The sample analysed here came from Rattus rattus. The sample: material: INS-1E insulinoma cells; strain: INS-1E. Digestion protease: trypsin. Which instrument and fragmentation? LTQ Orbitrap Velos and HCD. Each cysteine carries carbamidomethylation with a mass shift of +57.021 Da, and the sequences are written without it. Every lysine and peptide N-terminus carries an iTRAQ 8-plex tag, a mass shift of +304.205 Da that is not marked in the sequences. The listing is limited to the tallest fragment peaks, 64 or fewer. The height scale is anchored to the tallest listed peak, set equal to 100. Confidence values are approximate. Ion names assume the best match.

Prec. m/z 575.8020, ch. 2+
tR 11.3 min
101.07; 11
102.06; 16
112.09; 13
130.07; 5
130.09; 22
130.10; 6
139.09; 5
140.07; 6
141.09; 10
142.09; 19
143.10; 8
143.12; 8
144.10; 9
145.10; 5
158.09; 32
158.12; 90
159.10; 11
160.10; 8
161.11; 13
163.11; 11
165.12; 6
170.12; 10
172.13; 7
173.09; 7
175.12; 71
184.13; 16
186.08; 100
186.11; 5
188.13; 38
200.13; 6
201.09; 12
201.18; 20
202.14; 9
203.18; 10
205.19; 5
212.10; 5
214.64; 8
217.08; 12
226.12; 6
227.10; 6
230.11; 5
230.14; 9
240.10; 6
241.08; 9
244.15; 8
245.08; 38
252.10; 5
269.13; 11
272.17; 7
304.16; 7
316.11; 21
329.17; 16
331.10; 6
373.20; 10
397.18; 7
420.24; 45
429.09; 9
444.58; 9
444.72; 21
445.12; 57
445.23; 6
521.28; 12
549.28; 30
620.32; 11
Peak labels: 175.12: y1, 304.16: y2, 420.24: b1, 549.28: b2, 620.32: b3, 158.09: y1-NH3, 521.28: a2, 101.07: imm(Q), 102.06: imm(E), 112.09: imm(R-NH3)
Shortlist:
1. DEAVQER | 0.99
Modified residues: only the fixed ones
Molecular formula: C40[13C]7H79N14[15N]O18
Calculated monoisotopic mass: 1149.5933 Da
Precursor mass error: -3.3 ppm
Share of listed intensity explained: 24%
Bond coverage: 5 of 6
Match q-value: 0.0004
From protein: S-phase cyclin A-associated protein in the ER (Scaper, A0ABK0M1U7)
Location: 663-669